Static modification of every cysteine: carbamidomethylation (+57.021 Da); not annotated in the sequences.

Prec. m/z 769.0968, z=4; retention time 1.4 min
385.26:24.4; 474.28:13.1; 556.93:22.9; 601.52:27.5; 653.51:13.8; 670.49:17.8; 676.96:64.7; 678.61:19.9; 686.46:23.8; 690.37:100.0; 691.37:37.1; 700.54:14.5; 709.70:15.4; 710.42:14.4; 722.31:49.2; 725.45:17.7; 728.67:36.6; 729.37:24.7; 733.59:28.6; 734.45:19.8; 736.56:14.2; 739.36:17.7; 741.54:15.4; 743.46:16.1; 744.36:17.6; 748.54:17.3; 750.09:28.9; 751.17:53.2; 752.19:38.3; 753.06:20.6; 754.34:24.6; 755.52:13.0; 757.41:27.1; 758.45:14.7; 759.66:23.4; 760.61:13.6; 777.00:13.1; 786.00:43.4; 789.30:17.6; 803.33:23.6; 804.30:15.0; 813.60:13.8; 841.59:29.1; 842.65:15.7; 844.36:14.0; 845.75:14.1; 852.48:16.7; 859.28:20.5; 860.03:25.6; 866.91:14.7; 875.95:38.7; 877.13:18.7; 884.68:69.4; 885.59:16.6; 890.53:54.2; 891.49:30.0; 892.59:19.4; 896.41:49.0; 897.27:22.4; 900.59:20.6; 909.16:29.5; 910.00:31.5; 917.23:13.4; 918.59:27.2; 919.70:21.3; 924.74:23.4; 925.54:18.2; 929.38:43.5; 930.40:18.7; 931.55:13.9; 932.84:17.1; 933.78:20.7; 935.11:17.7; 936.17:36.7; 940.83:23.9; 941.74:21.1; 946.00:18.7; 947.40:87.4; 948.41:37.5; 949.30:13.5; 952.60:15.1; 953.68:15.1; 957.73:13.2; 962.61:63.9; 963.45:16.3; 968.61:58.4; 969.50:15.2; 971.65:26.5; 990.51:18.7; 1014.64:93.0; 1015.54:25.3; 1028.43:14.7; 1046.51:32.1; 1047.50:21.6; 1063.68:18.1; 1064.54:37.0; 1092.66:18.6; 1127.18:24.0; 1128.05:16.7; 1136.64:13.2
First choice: GIMEGEYDHLPEQAFYM(+15.99)VGSIDEAVEK, probability 0.85 / GIM(+15.99)EGEYDHLPEQAFYMVGSIDEAVEK, probability 0.05
Formula: C135H201N31O47S2; Error: -4.9 ppm; Observed mass: 3072.358 Da
Marked peaks (top candidate): y6 at 690.37, y7 +I at 803.33, y8 +S at 890.53, y9 +G at 947.40, y10 +V at 1046.51, y25+++ at 968.61, b12++ at 686.46, b14++ +QA at 786.00, b17++ +FYM(+15.99) at 1014.64, b19++ +VG at 1092.66, y6 isotope at 691.37, y7 isotope at 804.30, y8 isotope at 891.49, y9 isotope at 948.41, y10 isotope at 1047.50

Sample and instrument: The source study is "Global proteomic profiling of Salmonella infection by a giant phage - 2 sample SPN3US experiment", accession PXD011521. The sample was digested using trypsin. Measurements were performed with LTQ Orbitrap Velos as the instrument. Fragment m/z values are accurate only to about 0.5.